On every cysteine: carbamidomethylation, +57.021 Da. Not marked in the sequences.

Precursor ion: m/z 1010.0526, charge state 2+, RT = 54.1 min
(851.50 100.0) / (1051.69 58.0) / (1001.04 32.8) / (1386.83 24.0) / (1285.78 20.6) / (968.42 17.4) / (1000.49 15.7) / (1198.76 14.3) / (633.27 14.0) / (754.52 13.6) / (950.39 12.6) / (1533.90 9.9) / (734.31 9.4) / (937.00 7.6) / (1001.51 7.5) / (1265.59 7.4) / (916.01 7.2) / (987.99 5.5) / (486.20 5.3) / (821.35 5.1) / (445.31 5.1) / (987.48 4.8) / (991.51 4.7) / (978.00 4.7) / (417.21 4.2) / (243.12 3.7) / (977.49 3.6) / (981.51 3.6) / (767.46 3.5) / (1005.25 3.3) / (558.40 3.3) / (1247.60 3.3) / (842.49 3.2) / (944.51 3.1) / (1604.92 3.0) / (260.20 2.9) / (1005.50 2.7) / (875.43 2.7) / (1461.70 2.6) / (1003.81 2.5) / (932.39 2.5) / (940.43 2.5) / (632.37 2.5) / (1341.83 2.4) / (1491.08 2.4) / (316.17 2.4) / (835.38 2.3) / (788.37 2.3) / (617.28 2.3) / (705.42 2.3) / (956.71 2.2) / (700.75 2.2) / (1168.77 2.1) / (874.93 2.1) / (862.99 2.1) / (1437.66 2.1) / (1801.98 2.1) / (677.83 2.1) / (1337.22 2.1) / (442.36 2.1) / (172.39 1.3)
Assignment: MGEPAFTSFPSLPVLGKLK
Estimated probability: 0.99
Close rivals: none
PTMs: none | Explained intensity: 78% | Cleavages seen: 13 of 18 | Stretches of unproven order: M1-G2, P10-L12, P13-V14, G16-K17
Peak labels: [(260.20, "y2"), (316.17, "internal PAF"), (417.21, "internal PAFT"), (445.31, "y4"), (486.20, "b5"), (558.40, "y5"), (633.27, "b6"), (734.31, "b7"), (754.52, "y7"), (767.46, "y14 2+"), (821.35, "b8"), (842.49, "y16-H2O 2+"), (851.50, "y16 2+"), (916.01, "y17 2+"), (937.00, "b18 2+"), (940.43, "a9"), (950.39, "b9-H2O"), (968.42, "b9"), (1001.04, "prec-H2O 2+"), (1051.69, "y10"), (1198.76, "y11"), (1247.60, "b12-H2O"), (1265.59, "b12"), (1285.78, "y12"), (1386.83, "y13"), (1461.70, "b14"), (1533.90, "y14"), (1604.92, "y15")]

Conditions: Fragmented using HCD. The sample consists of synthetic peptides.